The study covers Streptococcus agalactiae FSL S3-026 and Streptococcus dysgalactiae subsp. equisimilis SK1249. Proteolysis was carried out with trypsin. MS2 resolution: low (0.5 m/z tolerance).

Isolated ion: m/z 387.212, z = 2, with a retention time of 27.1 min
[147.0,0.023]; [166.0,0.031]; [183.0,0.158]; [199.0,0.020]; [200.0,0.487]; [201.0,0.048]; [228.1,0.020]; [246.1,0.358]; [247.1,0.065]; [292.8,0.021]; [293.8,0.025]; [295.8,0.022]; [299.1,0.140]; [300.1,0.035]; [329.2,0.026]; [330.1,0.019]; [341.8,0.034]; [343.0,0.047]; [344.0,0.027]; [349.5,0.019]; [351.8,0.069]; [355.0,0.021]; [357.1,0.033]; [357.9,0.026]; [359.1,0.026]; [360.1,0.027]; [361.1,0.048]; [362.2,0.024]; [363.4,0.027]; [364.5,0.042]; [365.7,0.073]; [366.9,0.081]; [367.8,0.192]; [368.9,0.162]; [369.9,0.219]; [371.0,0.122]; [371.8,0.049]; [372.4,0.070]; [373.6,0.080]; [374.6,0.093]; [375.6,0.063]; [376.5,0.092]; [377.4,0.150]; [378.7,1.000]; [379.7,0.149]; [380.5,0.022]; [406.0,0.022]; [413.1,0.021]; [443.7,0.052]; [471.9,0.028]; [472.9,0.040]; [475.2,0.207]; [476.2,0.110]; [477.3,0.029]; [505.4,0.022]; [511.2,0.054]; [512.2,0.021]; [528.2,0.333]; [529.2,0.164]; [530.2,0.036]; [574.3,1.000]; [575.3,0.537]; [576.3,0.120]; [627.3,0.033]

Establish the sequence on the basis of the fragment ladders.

Precursor m/z = 387.212, charge = 2+, neutral mass = 772.409 Da.

y series, C-terminal residue first, counted from water plus a proton (19.018):
y1 147.0: +128.0 = K/Q
y2 246.1: +99.1 = V
y3 361.1: +115.0 = D
y4 475.2: +114.1 = N
y5 574.3: +99.1 = V
Last y ion to whole peptide (MH+): 199.1 = a gap consistent with A + K/Q

For the b series, read from the N-terminus and start from a proton (1.007):
b2 200.0: +199.0 = a gap consistent with A + K/Q
b3 299.1: +99.1 = V
b4 413.1: +114.0 = N
b5 528.2: +115.1 = D
b6 627.3: +99.1 = V
Whole peptide (MH+, less water) minus the last b ion: 128.1 = K/Q

Together the steps give [199.0 Da]VNDV(K/Q), with each open stretch written as its mass.

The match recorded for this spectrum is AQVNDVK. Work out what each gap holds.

199.0: AQ, 199.096 by calculation
Peptide mass: 772.408 Da (calculated).

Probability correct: 99%
Peak assignments: 574.3 (y5), 200.0 (b2), 246.1 (y2), 528.2 (b5), 475.2 (y4), 183.0 (b2-NH3), 299.1 (b3), 511.2 (b5-NH3), 361.1 (y3), 627.3 (b6), 147.0 (y1), 413.1 (b4), 512.2 (b5-NH3 M+1)